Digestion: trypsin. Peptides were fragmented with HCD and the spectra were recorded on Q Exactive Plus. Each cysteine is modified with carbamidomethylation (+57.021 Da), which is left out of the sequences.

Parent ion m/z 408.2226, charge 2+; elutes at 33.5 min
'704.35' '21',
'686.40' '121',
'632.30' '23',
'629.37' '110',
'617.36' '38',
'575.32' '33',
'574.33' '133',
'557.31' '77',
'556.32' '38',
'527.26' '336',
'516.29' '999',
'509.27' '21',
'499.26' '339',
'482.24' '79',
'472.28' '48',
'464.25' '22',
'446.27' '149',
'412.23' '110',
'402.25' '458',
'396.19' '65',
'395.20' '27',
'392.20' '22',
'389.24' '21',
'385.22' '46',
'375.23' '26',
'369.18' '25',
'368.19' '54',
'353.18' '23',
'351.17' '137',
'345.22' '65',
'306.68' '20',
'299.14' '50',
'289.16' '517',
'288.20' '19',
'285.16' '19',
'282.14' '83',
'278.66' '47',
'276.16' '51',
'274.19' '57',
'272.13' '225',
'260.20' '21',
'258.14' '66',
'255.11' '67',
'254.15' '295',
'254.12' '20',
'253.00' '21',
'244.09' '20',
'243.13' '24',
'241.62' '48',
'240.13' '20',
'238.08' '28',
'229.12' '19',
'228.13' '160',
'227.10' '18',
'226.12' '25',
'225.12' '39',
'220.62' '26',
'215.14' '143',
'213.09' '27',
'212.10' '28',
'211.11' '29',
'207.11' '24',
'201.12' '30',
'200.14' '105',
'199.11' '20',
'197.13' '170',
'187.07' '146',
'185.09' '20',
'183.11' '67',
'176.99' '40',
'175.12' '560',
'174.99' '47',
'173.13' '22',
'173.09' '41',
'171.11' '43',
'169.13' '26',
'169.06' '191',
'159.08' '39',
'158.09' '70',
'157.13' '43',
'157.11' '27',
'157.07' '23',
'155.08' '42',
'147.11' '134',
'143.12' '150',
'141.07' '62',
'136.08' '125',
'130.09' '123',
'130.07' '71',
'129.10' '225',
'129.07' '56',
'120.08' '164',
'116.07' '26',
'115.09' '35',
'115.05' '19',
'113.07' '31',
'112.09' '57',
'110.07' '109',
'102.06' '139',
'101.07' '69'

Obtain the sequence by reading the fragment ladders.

Taking the precursor at m/z 408.2226 with its charge of 2+, we get a neutral mass of 814.431 Da.

y ladder (C-terminus first), start = water + proton (19.018):
y1 175.12: +156.10 = R
y2 289.16: +114.04 = N
y3 402.25: +113.09 = L/I
y4 516.29: +114.04 = N
y5 629.37: +113.08 = L/I
y6 686.40: +57.03 = G
MH+ exceeds the last y ion by 129.04, corresponding to E

The assignment is EGININR, and calculation gives its mass as 814.430 Da. Caveat: nothing in these steps tells L from I.

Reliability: almost certain
Marked peaks: a1 at 102.06; Imm-R-NH3 at 112.09; internal GI-CO at 143.12; y1-H2O at 157.11; y1-NH3 at 158.09; a2 at 159.08; b2-H2O at 169.06; internal GI at 171.11; y1 at 175.12; b2 at 187.07; internal IN-CO at 200.14; internal IN at 228.13; y2-NH3 at 272.13; b3-H2O at 282.14; internal GIN at 285.16; y2 at 289.16; y5-NH3 2+ at 306.68; y3-NH3 at 385.22; b4-H2O at 396.19; y3 at 402.25; y4-NH3 at 499.26; b5-H2O at 509.27; y4 at 516.29; y5 at 629.37; y6 at 686.40